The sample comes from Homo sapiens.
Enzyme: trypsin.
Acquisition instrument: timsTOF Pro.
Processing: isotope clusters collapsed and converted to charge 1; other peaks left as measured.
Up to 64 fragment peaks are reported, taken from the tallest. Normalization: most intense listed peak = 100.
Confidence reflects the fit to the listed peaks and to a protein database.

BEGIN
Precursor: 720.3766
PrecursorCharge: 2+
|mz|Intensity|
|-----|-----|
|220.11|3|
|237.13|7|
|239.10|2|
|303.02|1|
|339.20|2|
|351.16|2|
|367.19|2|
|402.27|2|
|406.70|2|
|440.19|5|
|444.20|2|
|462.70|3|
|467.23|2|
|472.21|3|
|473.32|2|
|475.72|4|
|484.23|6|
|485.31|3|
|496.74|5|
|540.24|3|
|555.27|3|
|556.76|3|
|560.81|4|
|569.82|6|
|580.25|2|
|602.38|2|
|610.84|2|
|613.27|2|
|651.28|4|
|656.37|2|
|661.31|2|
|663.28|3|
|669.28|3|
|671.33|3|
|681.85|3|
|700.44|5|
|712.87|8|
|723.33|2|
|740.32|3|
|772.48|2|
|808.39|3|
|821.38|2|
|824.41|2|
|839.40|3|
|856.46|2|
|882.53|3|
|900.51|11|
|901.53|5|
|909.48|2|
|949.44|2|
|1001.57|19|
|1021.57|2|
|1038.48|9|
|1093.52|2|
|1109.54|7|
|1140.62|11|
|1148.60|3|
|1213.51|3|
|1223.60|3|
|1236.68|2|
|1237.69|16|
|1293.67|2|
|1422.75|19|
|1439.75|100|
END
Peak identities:
402.27,y4
473.32,y5 +A
700.44,y7 +VQ
900.51,y9 +EA
1001.57,y10 +T
569.82,y11^2 +H
1237.69,y12 +V
540.24,b5
669.28,b6 +E
740.32,b7 +A
839.40,b8 +V
484.23,b9^2 +Q
1038.48,b10 +A
1109.54,b11 +A
555.27,b11^2
1293.67,b13 +LA
560.81,y11-H2O^2
610.84,y12-NH3^2
651.28,b6-H2O
821.38,b8-H2O
949.44,b9-H2O
475.72,b9-NH3^2
1439.75,prec
467.23,internal VHTE
Interpretation: SDVHTEAVQAALAK
Match confidence: 0.99
Mods: none | Chemical formula: C61H102N18O22 | Calculated monoisotopic mass: 1438.7416 Da | Precursor mass error: -2.1 ppm | Backbone bonds with an ion: 11 of 13 | Residues whose order the peaks leave open: S1-D2, L12-A13